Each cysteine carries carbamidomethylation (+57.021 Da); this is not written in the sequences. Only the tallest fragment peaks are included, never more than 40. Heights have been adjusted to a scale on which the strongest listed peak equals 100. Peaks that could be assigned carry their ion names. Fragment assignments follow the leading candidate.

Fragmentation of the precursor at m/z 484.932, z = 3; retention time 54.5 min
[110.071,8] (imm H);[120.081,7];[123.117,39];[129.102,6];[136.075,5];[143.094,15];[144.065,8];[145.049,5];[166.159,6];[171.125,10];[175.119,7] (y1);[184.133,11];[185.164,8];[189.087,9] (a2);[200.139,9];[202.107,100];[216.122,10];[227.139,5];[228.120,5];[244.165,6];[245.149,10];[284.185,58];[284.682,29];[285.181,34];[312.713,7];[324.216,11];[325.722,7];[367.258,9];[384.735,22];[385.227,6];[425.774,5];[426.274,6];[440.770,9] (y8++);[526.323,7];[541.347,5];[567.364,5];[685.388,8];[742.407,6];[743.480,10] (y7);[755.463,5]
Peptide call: DTENIHGATLLLR
Reliability: 0.90
Mods: none; Calculated mass: 1451.7732 Da; Intensity explained: 8%; Cleavages seen: 3 of 12; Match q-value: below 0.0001; Organism: Mus musculus; Precursor neutral mass: 1451.774 Da; Stretches of unproven order: D1-I5, G7-L12

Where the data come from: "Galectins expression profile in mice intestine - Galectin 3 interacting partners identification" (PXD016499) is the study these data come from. The sample was prepared from Mus musculus. Digested with trypsin. Note that fragmentation was by HCD.